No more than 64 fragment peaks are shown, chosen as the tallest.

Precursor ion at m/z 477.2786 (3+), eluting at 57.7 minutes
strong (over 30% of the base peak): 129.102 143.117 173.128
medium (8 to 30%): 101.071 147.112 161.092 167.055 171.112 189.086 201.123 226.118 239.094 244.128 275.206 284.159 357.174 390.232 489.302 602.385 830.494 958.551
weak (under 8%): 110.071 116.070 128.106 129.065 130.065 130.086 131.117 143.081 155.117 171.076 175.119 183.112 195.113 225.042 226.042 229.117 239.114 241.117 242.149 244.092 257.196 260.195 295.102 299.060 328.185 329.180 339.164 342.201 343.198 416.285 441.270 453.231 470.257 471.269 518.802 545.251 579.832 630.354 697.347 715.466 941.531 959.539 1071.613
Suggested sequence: AVTSLQDLLVDKK, 99%
Chemical formula: C63H112N16O21
Theoretical neutral mass: 1428.8188 Da
Error: -3.4 ppm
Matched intensity: 78%
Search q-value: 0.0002
Protein: Protein translocase subunit SecD (secD, A0A0K2GGE0)
Protein positions: 75-87
Species: Nitrospira moscoviensis
Precursor neutral mass: 1428.814 Da
Explained peaks: 147.112 = y1 | 275.206 = y2 | 390.232 = y3 | 489.302 = y4 | 602.385 = y5 | 715.466 = y6 | 830.494 = y7 | 958.551 = y8 | 579.832 = y10²⁺ | 630.354 = y11²⁺ | 171.112 = b2 | 941.531 = b9 | 129.102 = y1-H2O | 130.086 = y1-NH3 | 257.196 = y2-H2O | 697.347 = b7-H2O | 143.117 = a2 | 471.269 = p-H2O³⁺ | 161.092 = int. TS-CO | 171.076 = int. TS-H2O | 173.128 = int. VT-CO | 183.112 = int. VT-H2O | 189.086 = int. TS | 201.123 = int. VT | 229.117 = int. DL | 242.149 = int. LQ | 244.092 = int. QD | 244.128 = int. DK | 328.185 = int. LVD | 329.180 = int. SLQ | 342.201 = int. DLL | 343.198 = int. VDK | 357.174 = int. LQD | 441.270 = int. DLLV | 470.257 = int. LQDL | 101.071 = Imm-Q

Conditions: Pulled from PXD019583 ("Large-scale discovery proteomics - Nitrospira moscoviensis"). Species of origin: Nitrospira moscoviensis. The sample: run type: fraction series; strain: M-1; genome: NZ_CP011801.1; material: cells; medium: NOB mineral salts medium with nitrite; setting: membrane bioreactor, steady state; extract: soluble protein fraction, high pH reversed-phase fractionated; fraction: high pH fraction 5. The sample was digested using trypsin. The experiment used Q Exactive as its mass spectrometer.